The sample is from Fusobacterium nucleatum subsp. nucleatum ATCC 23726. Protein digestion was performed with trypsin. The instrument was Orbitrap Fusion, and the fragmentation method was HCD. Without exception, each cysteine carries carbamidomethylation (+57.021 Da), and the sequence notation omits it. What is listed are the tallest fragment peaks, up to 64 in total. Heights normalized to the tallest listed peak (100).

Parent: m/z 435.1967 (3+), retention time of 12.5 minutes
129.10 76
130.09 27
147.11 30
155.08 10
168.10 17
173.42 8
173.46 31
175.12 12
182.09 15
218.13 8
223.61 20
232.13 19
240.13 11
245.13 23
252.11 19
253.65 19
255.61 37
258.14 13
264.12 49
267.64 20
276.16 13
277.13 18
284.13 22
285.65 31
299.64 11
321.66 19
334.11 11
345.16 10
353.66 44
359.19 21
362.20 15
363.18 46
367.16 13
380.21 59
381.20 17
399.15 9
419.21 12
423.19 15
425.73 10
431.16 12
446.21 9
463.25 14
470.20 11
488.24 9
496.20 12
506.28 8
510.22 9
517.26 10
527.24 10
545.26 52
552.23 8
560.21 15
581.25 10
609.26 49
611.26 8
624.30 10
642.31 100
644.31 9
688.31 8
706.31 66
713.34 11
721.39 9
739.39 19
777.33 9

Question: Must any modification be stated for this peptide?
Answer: Yes, record oxidation on M4 and oxidation on M9.

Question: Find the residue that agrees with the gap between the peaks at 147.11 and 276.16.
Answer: The residue matching the gap of 129.05 is glutamate (E), residue mass 129.04.

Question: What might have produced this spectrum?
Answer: {"KNHM(ox)APGEM(ox)EK": "99%"}

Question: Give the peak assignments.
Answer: {"y1-H2O": 129.10, "y1-NH3": 130.09, "y1": 147.11, "b3-NH3^2": 182.09, "b4-NH3^2": 255.61, "y2-H2O": 258.14, "b4^2": 264.12, "y2": 276.16, "int. PGE": 284.13, "b5^2": 299.64, "y6-CH4SO^2": 321.66, "y6^2": 353.66, "y3-CH4SO": 359.19, "b3-H2O": 362.20, "b3-NH3": 363.18, "b3": 380.21, "y3": 423.19, "int. PGEM(ox)": 431.16, "b4-CH4SO": 463.25, "y4-CH4SO": 488.24, "b4": 527.24, "y5-CH4SO": 545.26, "y4": 552.23, "int. PGEM(ox)E": 560.21, "b5-NH3": 581.25, "y5": 609.26, "y6-CH4SO": 642.31, "y6-H2O": 688.31, "y6": 706.31, "y7-CH4SO": 713.34}

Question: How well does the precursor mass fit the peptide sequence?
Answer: Taking 435.1972 as the calculated m/z, the error equals -1.1 ppm.

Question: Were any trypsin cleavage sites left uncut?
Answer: Cleavage did not occur after K1; the total is 1.